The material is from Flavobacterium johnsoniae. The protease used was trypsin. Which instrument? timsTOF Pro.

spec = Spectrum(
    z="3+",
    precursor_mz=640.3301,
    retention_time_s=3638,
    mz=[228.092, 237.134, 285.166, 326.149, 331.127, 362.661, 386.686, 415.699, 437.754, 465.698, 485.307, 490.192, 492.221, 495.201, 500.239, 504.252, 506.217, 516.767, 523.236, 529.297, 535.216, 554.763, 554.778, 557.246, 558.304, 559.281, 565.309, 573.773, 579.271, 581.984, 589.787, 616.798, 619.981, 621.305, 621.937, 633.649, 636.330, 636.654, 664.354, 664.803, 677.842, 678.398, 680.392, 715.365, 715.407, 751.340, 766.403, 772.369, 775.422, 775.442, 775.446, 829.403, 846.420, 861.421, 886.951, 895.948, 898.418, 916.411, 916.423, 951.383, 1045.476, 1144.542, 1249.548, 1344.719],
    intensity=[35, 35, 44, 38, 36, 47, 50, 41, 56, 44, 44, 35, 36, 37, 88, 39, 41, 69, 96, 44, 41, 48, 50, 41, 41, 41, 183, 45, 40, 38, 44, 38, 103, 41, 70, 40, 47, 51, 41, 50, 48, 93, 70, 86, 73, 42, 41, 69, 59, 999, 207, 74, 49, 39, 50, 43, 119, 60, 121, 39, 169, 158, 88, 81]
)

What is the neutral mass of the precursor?
1917.968 Da = 3 × (m/z − 1.00728).

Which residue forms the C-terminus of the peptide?
Arginine, written R.

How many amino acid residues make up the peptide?
It has 17 residues.

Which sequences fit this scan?
RQFGPEGGSEVPILNYR
Conf.: 99%

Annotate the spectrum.
285.166 (b2+), 331.127 (EGGS internal), 386.686 (b7++), 437.754 (y7++), 523.236 (b10++), 565.309 (y4+), 621.305 (b12++), 677.842 (b13++), 678.398 (y5+), 715.365 (b6+), 772.369 (b7+), 775.446 (y6+), 829.403 (b8+), 898.418 (b9-H2O+), 916.423 (b9+), 1045.476 (b10+), 1144.542 (b11+)

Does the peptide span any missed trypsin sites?
The sequence shows 1: after R1.

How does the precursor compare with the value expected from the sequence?
A theoretical m/z of 640.3305 puts the error at -0.6 ppm.